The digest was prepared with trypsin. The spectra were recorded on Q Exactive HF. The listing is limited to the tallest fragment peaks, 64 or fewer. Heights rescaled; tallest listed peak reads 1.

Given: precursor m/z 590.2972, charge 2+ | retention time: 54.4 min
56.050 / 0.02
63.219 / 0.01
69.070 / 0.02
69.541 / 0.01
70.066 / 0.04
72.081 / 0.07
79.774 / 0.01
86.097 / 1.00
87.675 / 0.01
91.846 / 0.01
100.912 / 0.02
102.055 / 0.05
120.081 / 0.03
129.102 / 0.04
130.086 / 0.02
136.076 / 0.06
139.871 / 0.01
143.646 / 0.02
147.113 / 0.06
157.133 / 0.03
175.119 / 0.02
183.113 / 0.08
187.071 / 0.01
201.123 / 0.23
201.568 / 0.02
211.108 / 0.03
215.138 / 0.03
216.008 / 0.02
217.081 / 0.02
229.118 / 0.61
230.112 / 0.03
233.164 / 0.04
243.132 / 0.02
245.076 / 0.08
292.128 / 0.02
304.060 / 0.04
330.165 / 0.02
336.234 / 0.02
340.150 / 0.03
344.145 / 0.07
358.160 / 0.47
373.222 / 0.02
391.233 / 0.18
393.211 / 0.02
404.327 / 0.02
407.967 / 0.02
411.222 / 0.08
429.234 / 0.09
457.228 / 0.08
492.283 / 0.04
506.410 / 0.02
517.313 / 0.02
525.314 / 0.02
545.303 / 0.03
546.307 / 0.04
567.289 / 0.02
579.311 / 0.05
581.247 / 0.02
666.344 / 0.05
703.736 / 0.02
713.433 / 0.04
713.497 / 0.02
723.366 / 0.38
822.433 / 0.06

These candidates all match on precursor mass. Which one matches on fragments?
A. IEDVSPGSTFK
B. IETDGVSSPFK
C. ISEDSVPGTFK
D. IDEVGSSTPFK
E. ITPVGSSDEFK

Candidate D. Match counts for b and y ions: 6 for A, 3 for B, 3 for C, 10 for D and 2 for E.

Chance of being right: 99%
Fragment annotation: 86.097 is imm L/I; 229.118 is b(2); 358.160 is b(3); 723.366 is y(7); 201.123 is a(2); 391.233 is y(3); 429.234 is a(4); 245.076 is internal DE; 457.228 is b(4); 344.145 is internal DEV; 72.081 is imm V; 147.113 is y(1); 822.433 is y(8); 579.311 is y(5); 102.055 is imm E; 666.344 is y(6); 492.283 is y(4); 70.066 is imm P; 129.102 is y(1)-H2O; 211.108 is b(2)-H2O; 340.150 is b(3)-H2O; 120.081 is imm F; 217.081 is internal DE-CO; 330.165 is a(3); 373.222 is y(3)-H2O; 130.086 is y(1)-NH3